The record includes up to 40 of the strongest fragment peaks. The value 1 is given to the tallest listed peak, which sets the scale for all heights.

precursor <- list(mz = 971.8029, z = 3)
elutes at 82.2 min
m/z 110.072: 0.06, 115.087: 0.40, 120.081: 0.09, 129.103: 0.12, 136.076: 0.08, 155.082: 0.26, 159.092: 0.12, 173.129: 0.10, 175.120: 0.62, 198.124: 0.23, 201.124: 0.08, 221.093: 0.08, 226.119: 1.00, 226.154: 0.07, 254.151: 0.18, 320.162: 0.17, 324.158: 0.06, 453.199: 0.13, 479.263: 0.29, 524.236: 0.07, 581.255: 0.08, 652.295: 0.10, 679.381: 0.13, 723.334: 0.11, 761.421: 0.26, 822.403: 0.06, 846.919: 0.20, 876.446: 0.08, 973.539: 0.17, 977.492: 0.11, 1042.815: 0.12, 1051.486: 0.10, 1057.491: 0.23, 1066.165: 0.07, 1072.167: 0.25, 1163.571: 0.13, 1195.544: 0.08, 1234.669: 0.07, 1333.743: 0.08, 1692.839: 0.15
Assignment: SDETENIGYVIPTTVVSHFLEDYER, probability 0.60
Precursor neutral mass: 2912.387 Da
Explained peaks:
110.072 immonium H
120.081 immonium F
136.076 immonium Y
175.120 y1
846.919 y14++
1195.544 y9
1692.839 y14

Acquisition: Enzymatic digestion was performed using trypsin. Fragmentation used: HCD.